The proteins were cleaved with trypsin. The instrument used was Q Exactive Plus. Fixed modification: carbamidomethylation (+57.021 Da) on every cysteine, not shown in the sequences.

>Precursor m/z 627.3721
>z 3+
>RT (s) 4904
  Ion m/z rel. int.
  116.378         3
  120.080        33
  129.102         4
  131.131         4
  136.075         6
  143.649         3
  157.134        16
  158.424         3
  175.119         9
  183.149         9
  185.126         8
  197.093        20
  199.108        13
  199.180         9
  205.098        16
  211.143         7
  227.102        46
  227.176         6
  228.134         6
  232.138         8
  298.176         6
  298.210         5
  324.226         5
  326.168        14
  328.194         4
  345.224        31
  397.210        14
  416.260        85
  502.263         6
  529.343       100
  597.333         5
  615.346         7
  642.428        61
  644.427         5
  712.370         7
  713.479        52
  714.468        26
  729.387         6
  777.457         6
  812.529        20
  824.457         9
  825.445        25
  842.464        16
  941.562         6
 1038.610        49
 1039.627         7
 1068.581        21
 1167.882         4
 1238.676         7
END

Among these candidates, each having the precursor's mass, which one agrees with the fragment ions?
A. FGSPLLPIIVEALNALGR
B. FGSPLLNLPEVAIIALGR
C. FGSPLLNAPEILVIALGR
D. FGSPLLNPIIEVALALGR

Result: B, FGSPLLNLPEVAIIALGR.

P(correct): 0.99
Ions assigned:
175.119: y1
232.138: y2
345.224: y3
416.260: y4
529.343: y5
642.428: y6
713.479: y7
812.529: y8
941.562: y9
1038.610: y10
205.098: b2
502.263: b5
615.346: b6
729.387: b7
842.464: b8
1068.581: b10
1238.676: b12
328.194: y3-NH3
597.333: b6-H2O
712.370: b7-NH3
824.457: b8-H2O
825.445: b8-NH3
157.134: internal AI-CO
183.149: internal PL-CO
185.126: internal AI
199.108: internal PE-CO
199.180: internal LL-CO
211.143: internal PL
227.102: internal PE
227.176: internal LL
228.134: internal LN
298.176: internal SPL
298.210: internal AII
324.226: internal PLL
326.168: internal PEV
120.080: immonium F